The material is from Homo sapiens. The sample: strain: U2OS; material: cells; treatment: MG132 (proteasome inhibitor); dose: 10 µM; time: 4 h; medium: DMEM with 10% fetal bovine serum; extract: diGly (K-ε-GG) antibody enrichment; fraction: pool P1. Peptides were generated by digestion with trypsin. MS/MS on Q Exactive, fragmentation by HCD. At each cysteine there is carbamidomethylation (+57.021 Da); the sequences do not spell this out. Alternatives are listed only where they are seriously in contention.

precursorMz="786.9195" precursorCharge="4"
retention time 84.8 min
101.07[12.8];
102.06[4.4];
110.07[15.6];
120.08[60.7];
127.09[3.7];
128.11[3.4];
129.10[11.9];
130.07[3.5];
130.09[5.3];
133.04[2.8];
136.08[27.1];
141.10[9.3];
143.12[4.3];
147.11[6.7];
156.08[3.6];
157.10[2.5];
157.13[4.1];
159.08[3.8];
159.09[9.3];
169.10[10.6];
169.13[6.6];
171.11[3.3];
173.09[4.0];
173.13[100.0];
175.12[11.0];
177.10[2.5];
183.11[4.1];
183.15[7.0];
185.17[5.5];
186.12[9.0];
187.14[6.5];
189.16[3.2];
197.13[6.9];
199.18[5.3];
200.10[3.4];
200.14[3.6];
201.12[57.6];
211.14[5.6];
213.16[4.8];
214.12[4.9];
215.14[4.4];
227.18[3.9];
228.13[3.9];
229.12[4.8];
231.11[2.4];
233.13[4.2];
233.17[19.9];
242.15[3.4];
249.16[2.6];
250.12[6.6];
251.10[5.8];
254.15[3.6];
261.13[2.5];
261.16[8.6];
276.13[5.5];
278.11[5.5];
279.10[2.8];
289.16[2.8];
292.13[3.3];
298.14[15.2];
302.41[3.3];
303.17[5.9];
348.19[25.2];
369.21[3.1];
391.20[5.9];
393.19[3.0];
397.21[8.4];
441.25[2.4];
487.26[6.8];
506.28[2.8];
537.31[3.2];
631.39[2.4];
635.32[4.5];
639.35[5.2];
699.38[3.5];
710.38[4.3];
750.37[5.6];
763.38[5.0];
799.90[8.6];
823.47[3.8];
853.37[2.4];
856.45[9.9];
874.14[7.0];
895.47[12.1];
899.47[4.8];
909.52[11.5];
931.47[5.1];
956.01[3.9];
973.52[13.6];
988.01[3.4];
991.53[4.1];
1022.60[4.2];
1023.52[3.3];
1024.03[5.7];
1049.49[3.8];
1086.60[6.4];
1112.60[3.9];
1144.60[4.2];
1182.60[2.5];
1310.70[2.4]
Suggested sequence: TVFLPAEVK[GG]AIGTEHDHVLPLQELAM[Oxidation]R [0.99]
PTMs: a diglycine remnant of ubiquitin on K9 and oxidation on M26 | Formula: C140H226N38O42S | Theoretical neutral mass: 3143.6438 Da | Explained intensity: 66% | Backbone bonds with an ion: 14 of 26 | Organism: Homo sapiens | Order not fixed by the main ion series: T1-V2, P5-V8, G12-V18, P20-L21, A25-M26
Assigned peaks:
* 101.07 = Q immonium
* 102.06 = E immonium
* 110.07 = H immonium
* 120.08 = F immonium
* 141.10 = internal PA-CO
* 143.12 = internal IG-CO
* 159.08 = internal GT
* 169.10 = internal PA
* 171.11 = internal IG
* 173.13 = a2
* 175.12 = y1
* 183.11 = b2-H2O
* 183.15 = internal LP-CO
* 185.17 = internal VL-CO
* 201.12 = b2
* 211.14 = internal LP
* 213.16 = internal VL
* 229.12 = internal EV
* 233.17 = internal FL-CO
* 242.15 = internal LQ
* 261.16 = internal FL
* 298.14 = internal PAE
* 348.19 = b3
* 393.19 = y3
* 397.21 = internal PAEV
* 487.26 = y8++
* 506.28 = y4
* 635.32 = y5
* 639.35 = internal PAEVK[GG]
* 699.38 = y6-CH4SO
* 710.38 = y12-H2O++
* 763.38 = y6
* 895.47 = y23+++
* 899.47 = y16-CH4SO++
* 909.52 = y8-CH4SO
* 931.47 = y16++
* 956.01 = y17-CH4SO++
* 973.52 = y8
* 988.01 = y17++
* 991.53 = y18-CH4SO++
* 1022.60 = y9-CH4SO
* 1023.52 = y18++
* 1024.03 = y18++ isotope
* 1086.60 = y9
* 1112.60 = y19-CH4SO++
* 1144.60 = y19++